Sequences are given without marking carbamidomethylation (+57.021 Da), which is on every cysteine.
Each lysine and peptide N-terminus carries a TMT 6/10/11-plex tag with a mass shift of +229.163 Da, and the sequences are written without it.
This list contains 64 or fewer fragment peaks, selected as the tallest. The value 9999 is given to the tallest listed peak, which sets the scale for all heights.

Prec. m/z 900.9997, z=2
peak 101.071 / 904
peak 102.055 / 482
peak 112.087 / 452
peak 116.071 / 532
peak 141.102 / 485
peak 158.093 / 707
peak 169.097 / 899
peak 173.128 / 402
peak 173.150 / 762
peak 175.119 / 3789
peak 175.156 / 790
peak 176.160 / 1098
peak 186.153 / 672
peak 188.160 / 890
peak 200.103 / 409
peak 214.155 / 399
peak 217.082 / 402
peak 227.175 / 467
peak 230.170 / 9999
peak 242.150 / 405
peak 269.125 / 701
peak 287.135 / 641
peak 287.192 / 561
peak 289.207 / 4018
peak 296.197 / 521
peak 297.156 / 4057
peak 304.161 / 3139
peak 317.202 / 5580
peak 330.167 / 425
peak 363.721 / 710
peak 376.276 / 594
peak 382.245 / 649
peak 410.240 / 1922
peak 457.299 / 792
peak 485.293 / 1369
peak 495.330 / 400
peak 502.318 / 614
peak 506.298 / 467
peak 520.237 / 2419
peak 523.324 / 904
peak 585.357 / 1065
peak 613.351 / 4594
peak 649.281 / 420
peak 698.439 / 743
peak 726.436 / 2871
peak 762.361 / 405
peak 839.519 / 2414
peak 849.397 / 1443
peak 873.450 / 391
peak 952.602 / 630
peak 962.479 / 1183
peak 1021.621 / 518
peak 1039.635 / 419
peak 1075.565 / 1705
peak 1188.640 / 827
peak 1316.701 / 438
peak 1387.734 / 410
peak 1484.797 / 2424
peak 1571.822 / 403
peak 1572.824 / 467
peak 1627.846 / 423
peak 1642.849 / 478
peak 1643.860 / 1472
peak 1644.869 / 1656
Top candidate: SPAQILISLESEER (0.99)
Calculated mass: 1799.9832 Da
Precursor error: +0.9 ppm
Bonds covered: 12 of 13
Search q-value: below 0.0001
Source protein: Dystrophin (Dmd, P11531)
Protein positions: 3483-3496
Species: Mus musculus
Measured neutral mass: 1799.985 Da
Stretches of unproven order: S11-E12
Peaks accounted for: 175.119 y1 | 304.161 y2 | 520.237 y4 | 649.281 y5 | 762.361 y6 | 849.397 y7 | 962.479 y8 | 1075.565 y9 | 1188.640 y10 | 1316.701 y11 | 1387.734 y12 | 1484.797 y13 | 317.202 b1 | 485.293 b3 | 613.351 b4 | 726.436 b5 | 839.519 b6 | 952.602 b7 | 1039.635 b8 | 158.093 y1-NH3 | 287.135 y2-NH3 | 1021.621 b8-H2O | 289.207 a1 | 457.299 a3 | 585.357 a4 | 698.439 a5 | 141.102 internal-PA-CO | 169.097 internal-PA | 200.103 internal-AQ | 214.155 internal-QI-CO | 217.082 internal-ES | 227.175 internal-IL | 242.150 internal-QI | 297.156 internal-PAQ | 330.167 internal-SLE | 410.240 internal-PAQI | 523.324 internal-PAQIL | 101.071 immonium Q | 102.055 immonium E | 112.087 immonium R-NH3 | 230.170 whole tag

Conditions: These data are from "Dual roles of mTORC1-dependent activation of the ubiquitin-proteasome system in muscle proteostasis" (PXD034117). Taxonomy: Mus musculus. Sample details: material: skeletal muscle. Protease for the digest: trypsin. Run on Q Exactive HF.